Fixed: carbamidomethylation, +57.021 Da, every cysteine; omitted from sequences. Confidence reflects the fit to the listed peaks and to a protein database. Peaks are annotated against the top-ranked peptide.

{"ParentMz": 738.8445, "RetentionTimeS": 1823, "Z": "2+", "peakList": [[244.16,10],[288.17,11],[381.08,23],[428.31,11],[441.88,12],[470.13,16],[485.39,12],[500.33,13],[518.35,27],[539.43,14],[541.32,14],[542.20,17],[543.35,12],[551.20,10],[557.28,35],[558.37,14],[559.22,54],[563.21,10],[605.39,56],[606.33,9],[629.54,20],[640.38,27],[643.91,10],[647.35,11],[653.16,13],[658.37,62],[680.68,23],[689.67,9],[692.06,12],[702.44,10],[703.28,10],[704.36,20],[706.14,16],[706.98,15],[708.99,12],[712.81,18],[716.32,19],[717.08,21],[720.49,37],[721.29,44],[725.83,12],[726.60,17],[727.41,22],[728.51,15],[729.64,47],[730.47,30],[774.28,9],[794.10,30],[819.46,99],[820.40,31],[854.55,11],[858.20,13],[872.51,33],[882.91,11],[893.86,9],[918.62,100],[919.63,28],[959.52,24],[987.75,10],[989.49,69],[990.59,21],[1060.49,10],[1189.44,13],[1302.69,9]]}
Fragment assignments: y2 +LR at 288.17, y4 +DD at 518.35, y5 +S at 605.39, y6 +V at 704.36, y7 +D at 819.46, y8 +V at 918.62, y9 +A at 989.49, y12^2+ +SDL at 653.16, b6 at 559.22, b7 +V at 658.37, b9 +DV at 872.51, b10 +S at 959.52, b12 +DD at 1189.44, b13 +L at 1302.69, y4-H2O at 500.33, b6-H2O at 541.32, b7-H2O at 640.38, b9-H2O at 854.55, parent-H2O^2+ at 729.64, y5 M+1 at 606.33, y7 M+1 at 820.40, y8 M+1 at 919.63, y9 M+1 at 990.59
Ranked matches:
#1 DGSDLAVDVSDDLR: near certain
PTMs: none
Molecular formula: C59H97N17O27
Monoisotopic mass: 1475.6740 Da
Intensity explained: 54%
Observed mass: 1475.674 Da
Stretches of unproven order: D1-G2, S3-L5

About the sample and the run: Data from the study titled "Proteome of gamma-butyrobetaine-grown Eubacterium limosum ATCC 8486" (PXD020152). Taxon: Eubacterium limosum. Cells lysed (RIPA, urea/thiourea), TCA precipitated, reduced, alkylated, trypsin digested; online 2D LC (high-pH C18 in 8 fractions, then low-pH C18) on Orbitrap Fusion, data-dependent MS/MS. Experimental condition: strain: ATCC 8486; genome: CP019962.1; material: cells; treatment: gamma-butyrobetaine as growth substrate; dose: 50 mM; medium: defined anaerobic low salt medium. Protein digestion was performed with trypsin. Analysis was carried out on Orbitrap Fusion. Expect fragment mass errors of up to 0.5 m/z.